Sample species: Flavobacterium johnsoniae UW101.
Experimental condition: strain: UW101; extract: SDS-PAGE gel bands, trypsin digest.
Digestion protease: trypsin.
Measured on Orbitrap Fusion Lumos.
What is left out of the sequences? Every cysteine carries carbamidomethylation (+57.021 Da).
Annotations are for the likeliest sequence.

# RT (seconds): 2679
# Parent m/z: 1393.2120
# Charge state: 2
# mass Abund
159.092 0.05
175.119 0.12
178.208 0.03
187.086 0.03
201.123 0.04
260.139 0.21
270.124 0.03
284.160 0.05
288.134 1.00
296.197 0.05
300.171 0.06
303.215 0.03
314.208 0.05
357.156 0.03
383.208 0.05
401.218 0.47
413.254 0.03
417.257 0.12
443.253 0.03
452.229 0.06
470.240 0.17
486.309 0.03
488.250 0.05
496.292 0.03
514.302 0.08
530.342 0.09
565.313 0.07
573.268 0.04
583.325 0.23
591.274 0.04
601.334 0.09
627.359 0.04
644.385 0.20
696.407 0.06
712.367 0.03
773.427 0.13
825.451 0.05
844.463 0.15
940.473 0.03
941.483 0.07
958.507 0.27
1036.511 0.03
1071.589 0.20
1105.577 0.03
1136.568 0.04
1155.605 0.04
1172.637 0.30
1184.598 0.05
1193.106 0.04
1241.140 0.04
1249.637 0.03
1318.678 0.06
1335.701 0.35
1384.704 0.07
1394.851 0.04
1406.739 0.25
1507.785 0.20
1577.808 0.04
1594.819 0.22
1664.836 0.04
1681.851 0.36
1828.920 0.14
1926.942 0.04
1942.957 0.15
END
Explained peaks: 175.119 (y1), 303.215 (y2), 417.257 (y3), 530.342 (y4), 644.385 (y5), 773.427 (y6), 844.463 (y7), 958.507 (y8), 1071.589 (y9), 1172.637 (y10), 1335.701 (y11), 1406.739 (y12), 1507.785 (y13), 1594.819 (y14), 1681.851 (y15), 1828.920 (y16), 1942.957 (y17), 1036.511 (y18^2), 1136.568 (y20^2), 1193.106 (y21^2), 1249.637 (y22^2), 288.134 (b2), 401.218 (b3), 514.302 (b4), 601.334 (b5), 627.359 (y5-NH3), 941.483 (y8-NH3), 1155.605 (y10-NH3), 1318.678 (y11-NH3), 1664.836 (y15-NH3), 1184.598 (y21-NH3^2), 1241.140 (y22-NH3^2), 270.124 (b2-H2O), 383.208 (b3-H2O), 496.292 (b4-H2O), 583.325 (b5-H2O), 696.407 (b6-H2O), 825.451 (b7-H2O), 940.473 (b8-NH3), 260.139 (a2), 486.309 (a4), 1384.704 (prec-NH3^2), 201.123 (LS internal), 296.197 (ILS-H2O internal), 300.171 (WI internal), 314.208 (ILS internal), 413.254 (WIL internal), 443.253 (LSIE internal), 159.092 (immonium W)
Sequences that fit:
1. TWILSIENFSSTAYTLNAENINKR	0.99
Modifications: none
Chemical formula: C124H193N33O40
Precursor error: +0.4 ppm
Protein match: Uncharacterized protein (Fjoh_2052, A5FI92)
Residues: 113-136
Taxon: Flavobacterium johnsoniae
Neutral mass: 2784.409 Da
Stretches of unproven order: T1-W2